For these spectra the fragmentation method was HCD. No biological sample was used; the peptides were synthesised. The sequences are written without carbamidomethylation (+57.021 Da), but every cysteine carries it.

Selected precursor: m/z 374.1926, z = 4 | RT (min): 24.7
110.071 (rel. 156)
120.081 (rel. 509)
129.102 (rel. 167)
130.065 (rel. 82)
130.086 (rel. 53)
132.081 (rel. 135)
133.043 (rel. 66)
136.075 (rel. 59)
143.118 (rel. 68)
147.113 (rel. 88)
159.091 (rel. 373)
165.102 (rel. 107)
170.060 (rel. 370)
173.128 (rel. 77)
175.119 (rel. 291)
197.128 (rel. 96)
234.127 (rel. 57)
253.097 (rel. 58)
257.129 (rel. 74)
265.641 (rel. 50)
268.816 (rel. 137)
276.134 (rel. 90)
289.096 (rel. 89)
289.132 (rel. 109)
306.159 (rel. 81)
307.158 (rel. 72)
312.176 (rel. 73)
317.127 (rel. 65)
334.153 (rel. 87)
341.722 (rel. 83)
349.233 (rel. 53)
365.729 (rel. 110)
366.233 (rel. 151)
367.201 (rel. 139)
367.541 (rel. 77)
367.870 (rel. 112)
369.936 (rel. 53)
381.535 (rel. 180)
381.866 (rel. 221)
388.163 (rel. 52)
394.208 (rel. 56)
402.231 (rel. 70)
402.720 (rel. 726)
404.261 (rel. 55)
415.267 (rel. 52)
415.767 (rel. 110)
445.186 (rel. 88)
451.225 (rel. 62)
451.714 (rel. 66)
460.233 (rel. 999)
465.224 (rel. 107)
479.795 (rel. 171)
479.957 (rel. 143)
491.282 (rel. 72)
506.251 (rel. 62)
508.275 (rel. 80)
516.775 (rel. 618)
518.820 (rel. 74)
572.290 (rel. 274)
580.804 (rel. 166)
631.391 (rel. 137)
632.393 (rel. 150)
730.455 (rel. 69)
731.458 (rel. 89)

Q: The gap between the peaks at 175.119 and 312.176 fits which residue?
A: That is a gap of 137.057, so it matches histidine (H) (residue mass 137.059).

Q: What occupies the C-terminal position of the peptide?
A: Arginine, symbol R.

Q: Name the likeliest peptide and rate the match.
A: WFQIDAARGHHR
ID confidence: 99%

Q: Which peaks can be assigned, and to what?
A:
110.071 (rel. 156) [imm(H)]
120.081 (rel. 509) [imm(F)]
129.102 (rel. 167) [n/a]
130.065 (rel. 82) [n/a]
130.086 (rel. 53) [n/a]
132.081 (rel. 135) [n/a]
133.043 (rel. 66) [n/a]
136.075 (rel. 59) [n/a]
143.118 (rel. 68) [n/a]
147.113 (rel. 88) [n/a]
159.091 (rel. 373) [imm(W)]
165.102 (rel. 107) [n/a]
170.060 (rel. 370) [n/a]
173.128 (rel. 77) [n/a]
175.119 (rel. 291) [y1]
197.128 (rel. 96) [n/a]
234.127 (rel. 57) [n/a]
253.097 (rel. 58) [n/a]
257.129 (rel. 74) [n/a]
265.641 (rel. 50) [n/a]
268.816 (rel. 137) [y7(3+)]
276.134 (rel. 90) [internal FQ]
289.096 (rel. 89) [n/a]
289.132 (rel. 109) [n/a]
306.159 (rel. 81) [a2]
307.158 (rel. 72) [y8(3+)]
312.176 (rel. 73) [y2]
317.127 (rel. 65) [n/a]
334.153 (rel. 87) [b2]
341.722 (rel. 83) [n/a]
349.233 (rel. 53) [n/a]
365.729 (rel. 110) [n/a]
366.233 (rel. 151) [n/a]
367.201 (rel. 139) [y6(2+)]
367.541 (rel. 77) [n/a]
367.870 (rel. 112) [n/a]
369.936 (rel. 53) [precursor-NH3(4+)]
381.535 (rel. 180) [n/a]
381.866 (rel. 221) [n/a]
388.163 (rel. 52) [n/a]
394.208 (rel. 56) [y7-NH3(2+)]
402.231 (rel. 70) [n/a]
402.720 (rel. 726) [y7(2+)]
404.261 (rel. 55) [n/a]
415.267 (rel. 52) [n/a]
415.767 (rel. 110) [n/a]
445.186 (rel. 88) [b3-NH3]
451.225 (rel. 62) [y8-H2O(2+)]
451.714 (rel. 66) [n/a]
460.233 (rel. 999) [y8(2+)]
465.224 (rel. 107) [n/a]
479.795 (rel. 171) [n/a]
479.957 (rel. 143) [n/a]
491.282 (rel. 72) [n/a]
506.251 (rel. 62) [n/a]
508.275 (rel. 80) [n/a]
516.775 (rel. 618) [y9(2+)]
518.820 (rel. 74) [n/a]
572.290 (rel. 274) [y10-NH3(2+)]
580.804 (rel. 166) [y10(2+)]
631.391 (rel. 137) [n/a]
632.393 (rel. 150) [n/a]
730.455 (rel. 69) [n/a]
731.458 (rel. 89) [n/a]